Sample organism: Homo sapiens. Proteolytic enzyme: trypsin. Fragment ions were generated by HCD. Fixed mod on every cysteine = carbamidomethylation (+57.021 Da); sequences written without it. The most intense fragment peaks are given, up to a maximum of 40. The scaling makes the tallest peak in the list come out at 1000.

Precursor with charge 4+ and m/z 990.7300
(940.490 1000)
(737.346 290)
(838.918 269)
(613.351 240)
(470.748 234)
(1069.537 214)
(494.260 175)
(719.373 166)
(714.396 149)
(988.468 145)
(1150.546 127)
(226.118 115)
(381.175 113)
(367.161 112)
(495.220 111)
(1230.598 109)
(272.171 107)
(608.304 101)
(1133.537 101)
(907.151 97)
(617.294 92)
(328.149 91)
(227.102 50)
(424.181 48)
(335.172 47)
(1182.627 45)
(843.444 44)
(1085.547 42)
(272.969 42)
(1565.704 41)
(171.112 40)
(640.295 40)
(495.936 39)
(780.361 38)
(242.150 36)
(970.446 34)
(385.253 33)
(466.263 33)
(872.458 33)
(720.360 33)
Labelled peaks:
ion	m/z
y2	272.171
y3	385.253
y5	613.351
y6	714.396
y7	843.444
y8	940.490
y8++	470.748
y9	1069.537
y10	1182.627
y16++	838.918
y21++	1085.547
b2	171.112
b3	242.150
b9	872.458
b11	1150.546
internal-PQ	226.118
internal-EP	227.102
internal-TEP	328.149
internal-PPGD	367.161
internal-PGPE	381.175
internal-PPGDG	424.181
internal-PGPEL	494.260
internal-PPGDGA	495.220
internal-PGSFLD	617.294
internal-PSTEPQ	640.295
Sequence: GLAEPGSFLDYPSTEPQPGPELPPGDGALEPETPMLPR with an M+1 precursor
P(correct): 0.90
Modifications: none
Monoisotopic mass: 3957.8983 Da
Intensity explained: 73%
Backbone bonds with an ion: 14 of 37
Protein's organism: Homo sapiens
Stretches of unproven order: G1-L2, E4-L9, D10-Y11, P12-Q17, P18-L22, P23-A28, P34-M35, P37-R38